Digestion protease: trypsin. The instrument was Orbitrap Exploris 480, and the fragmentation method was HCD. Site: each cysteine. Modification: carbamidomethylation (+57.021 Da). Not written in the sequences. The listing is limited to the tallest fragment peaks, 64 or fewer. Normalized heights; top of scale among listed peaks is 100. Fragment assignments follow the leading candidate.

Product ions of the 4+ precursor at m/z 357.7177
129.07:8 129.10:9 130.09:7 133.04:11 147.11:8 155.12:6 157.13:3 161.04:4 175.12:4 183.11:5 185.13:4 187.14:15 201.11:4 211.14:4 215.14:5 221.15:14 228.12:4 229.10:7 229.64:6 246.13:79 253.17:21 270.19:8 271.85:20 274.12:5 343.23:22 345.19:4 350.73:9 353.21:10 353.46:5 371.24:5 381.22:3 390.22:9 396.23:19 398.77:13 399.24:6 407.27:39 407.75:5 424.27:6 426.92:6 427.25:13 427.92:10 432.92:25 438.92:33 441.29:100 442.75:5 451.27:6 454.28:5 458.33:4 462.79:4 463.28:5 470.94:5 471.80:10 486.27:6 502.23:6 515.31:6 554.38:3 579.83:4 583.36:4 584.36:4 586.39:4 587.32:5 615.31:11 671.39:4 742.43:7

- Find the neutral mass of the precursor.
  M = (m/z − 1.00728) × 4 = 1426.842 Da.

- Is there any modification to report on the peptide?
  None to report.

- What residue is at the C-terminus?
  K (lysine).

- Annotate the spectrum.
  {"147.11": "y1 +K", "350.73": "y5²⁺", "407.27": "y6²⁺ +L", "271.85": "y6³⁺", "471.80": "y7²⁺ +E", "515.31": "y8²⁺ +S", "579.83": "y9²⁺ +E", "438.92": "y10³⁺ +R", "270.19": "b2 +LR", "399.24": "b3 +E", "486.27": "b4 +S", "615.31": "b5 +E", "442.75": "b7²⁺ +LR", "427.92": "b10³⁺ +QLR", "129.10": "y1-H2O", "130.09": "y1-NH3", "398.77": "y6-NH3²⁺", "462.79": "y7-H2O²⁺", "463.28": "y7-NH3²⁺", "253.17": "b2-NH3", "381.22": "b3-H2O", "371.24": "a3", "587.32": "a5", "353.21": "p-H2O⁴⁺", "353.46": "p-NH3⁴⁺", "502.23": "internal RESE"}

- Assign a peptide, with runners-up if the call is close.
  #1 LRESELRQLRK [very strong, 99%]

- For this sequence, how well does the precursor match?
  The error is +3.4 ppm, given a calculated m/z of 357.7165.

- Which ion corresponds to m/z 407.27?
  The ion observed at m/z 407.27 is y6²⁺. It represents the last 6 residues (LRQLRK), charge 2+.

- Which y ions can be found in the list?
  y1, y5, y6, y7, y8, y9 and y10.

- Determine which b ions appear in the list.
  b2, b3, b4, b5, b7 and b10.